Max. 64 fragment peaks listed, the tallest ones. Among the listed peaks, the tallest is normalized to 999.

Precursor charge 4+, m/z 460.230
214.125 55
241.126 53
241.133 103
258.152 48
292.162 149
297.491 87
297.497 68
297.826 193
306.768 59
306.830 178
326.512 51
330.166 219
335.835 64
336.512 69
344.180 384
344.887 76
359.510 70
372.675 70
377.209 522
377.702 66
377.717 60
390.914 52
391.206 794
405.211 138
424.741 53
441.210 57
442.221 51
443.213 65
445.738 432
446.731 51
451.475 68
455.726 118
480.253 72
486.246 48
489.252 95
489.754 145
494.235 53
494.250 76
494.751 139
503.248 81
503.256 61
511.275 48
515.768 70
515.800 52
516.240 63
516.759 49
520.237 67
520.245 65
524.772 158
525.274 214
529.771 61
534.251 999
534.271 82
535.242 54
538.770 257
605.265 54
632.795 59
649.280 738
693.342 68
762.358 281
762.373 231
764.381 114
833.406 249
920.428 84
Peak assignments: 534.251 -> y4+, 649.280 -> y5+ +D, 762.358 -> y6+ +L, 833.406 -> y7+ +A, 920.428 -> y8+ +S, 391.206 -> b8++, 306.830 -> b9+++ +H, 503.256 -> b10++ +S, 335.835 -> b10+++, 538.770 -> b11++ +A, 359.510 -> b11+++, 516.240 -> y4-H2O+, 372.675 -> y6-H2O++, 520.245 -> y9-H2O++, 632.795 -> y12-H2O++, 693.342 -> b7-NH3+, 764.381 -> b8-NH3+, 494.250 -> b10-H2O++, 529.771 -> b11-H2O++, 455.726 -> precursor-H2O++++, 330.166 -> LDT internal
Matches:
1. GRGREPGAHSALDTREE	fairly confident
Mods: none | Calculated mass: 1836.8827 Da | Backbone bonds with an ion: 6 of 16 | Organism: Mus musculus | Precursor neutral mass: 1836.891 Da | Residues whose order the peaks leave open: G1-A8, T14-E17

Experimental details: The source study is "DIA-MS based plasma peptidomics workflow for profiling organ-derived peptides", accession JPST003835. Sample source (organism): Mus musculus. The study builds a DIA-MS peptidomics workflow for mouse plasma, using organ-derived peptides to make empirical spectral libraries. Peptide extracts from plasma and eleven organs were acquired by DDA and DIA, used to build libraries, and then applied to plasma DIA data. Experimental condition: material: hippocampus; extract: endogenous peptide extract. No digest: the peptides were measured without adding a protease. Data acquired on timsTOF HT.